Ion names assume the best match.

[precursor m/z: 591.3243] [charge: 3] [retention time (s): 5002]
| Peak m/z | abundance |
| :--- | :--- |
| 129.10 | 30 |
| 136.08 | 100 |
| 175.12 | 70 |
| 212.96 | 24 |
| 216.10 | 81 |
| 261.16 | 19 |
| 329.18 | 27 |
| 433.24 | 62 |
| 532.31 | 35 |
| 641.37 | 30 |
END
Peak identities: 261.16 -> y2; 433.24 -> y4; 532.31 -> y5; 216.10 -> b2; 329.18 -> b3; 641.37 -> b6; 129.10 -> y1-H2O
Leading candidate: TNILQAIGSGADVVTANK [90%]
Modifications: none
Calculated mass: 1770.9476 Da
Share of listed intensity explained: 60%
Backbone bonds with an ion: 6 of 17

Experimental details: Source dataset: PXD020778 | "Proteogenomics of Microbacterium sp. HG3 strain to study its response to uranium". The sample originates from Microbacterium sp. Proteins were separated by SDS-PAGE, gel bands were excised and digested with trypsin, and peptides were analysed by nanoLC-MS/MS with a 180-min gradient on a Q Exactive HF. The sample: strain: HG3. Proteolysis was carried out with trypsin. Source instrument: Q Exactive HF.